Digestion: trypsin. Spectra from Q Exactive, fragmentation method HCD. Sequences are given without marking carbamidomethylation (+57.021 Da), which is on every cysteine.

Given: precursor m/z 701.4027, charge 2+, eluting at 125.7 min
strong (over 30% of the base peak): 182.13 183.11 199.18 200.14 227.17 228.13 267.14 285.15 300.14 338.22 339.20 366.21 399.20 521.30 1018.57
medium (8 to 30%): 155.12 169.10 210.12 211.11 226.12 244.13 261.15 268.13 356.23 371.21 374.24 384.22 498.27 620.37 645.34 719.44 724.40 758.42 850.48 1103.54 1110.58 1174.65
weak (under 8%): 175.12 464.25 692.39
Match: QVGVPAMVVFLNK - almost certain
PTMs: none | Calculated monoisotopic mass: 1400.7850 Da | Precursor mass error: +4.2 ppm | Explained intensity: 69% | Measured neutral mass: 1400.791 Da | Residues whose order the peaks leave open: Q1-V2, P5-A6, N12-K13
What each peak is: 261.15 is y2, 374.24 is y3, 521.30 is y4, 620.37 is y5, 719.44 is y6, 850.48 is y7, 1018.57 is y9, 1174.65 is y11, 228.13 is b2, 285.15 is b3, 384.22 is b4, 244.13 is y2-NH3, 356.23 is y3-H2O, 210.12 is b2-H2O, 211.11 is b2-NH3, 267.14 is b3-H2O, 268.13 is b3-NH3, 366.21 is b4-H2O, 464.25 is b5-NH3, 200.14 is a2, 692.39 is parent-H2O^2, 169.10 is internal PA, 300.14 is internal PAM, 399.20 is internal VPAM, 498.27 is internal PAMVV, 645.34 is internal PAMVVF